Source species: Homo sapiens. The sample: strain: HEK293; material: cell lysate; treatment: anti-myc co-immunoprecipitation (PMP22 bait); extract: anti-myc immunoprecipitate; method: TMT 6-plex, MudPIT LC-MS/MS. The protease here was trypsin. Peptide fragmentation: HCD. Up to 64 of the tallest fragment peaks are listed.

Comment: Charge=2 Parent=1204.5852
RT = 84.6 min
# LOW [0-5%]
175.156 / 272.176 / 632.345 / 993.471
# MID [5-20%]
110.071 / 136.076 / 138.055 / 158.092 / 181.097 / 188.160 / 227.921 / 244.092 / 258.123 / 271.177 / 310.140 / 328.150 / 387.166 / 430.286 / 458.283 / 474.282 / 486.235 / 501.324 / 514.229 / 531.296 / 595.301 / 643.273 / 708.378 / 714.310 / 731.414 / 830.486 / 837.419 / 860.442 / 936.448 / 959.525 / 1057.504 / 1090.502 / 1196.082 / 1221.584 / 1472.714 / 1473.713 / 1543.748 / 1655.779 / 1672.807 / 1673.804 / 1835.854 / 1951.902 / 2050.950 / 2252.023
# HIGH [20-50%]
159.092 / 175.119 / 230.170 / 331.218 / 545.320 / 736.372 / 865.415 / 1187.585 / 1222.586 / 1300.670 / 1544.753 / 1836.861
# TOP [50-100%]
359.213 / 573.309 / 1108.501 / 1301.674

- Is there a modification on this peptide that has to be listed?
  Yes, list a TMT 6/10/11-plex tag on the N-terminus.

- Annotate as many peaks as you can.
    175.12 y1 +R
  474.28 y3 +WI
  545.32 y4 +A
  860.44 y6 +WE
  1187.59 y9 +PTE
  1300.67 y10 +I
  1472.71 y12 +GD
  1543.75 y13 +A
  1672.81 y14 +E
  1835.85 y15 +Y
  359.21 b1 +(+229.16)-E
  458.28 b2 +V
  573.31 b3 +D
  736.37 b4 +Y
  865.42 b5 +E
  936.45 b6 +A
  993.47 b7 +G
  1108.50 b8 +D
  1221.58 b9 +I
  158.09 y1-NH3
  271.18 y2-NH3
  1655.78 y14-NH3
  331.22 a1
  430.29 a2
  708.38 a4
  837.42 a5
  1196.08 precursor-NH3^2
  244.09 int(AGD)
  258.12 int(AW)
  310.14 int(PTE-H2O)
  328.15 int(PTE)
  387.17 int(WEA)
  514.23 int(PTEW)
  643.27 int(PTEWE)
  714.31 int(PTEWEA)
  136.08 immonium Y
  159.09 immonium W
  230.17 intact tag
  1222.59 b9+i
  1301.67 y10+i

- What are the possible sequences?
  (+229.16)-EVDYEAGDIPTEWEAWIR
How sure: almost certain, 99%
Also possible: none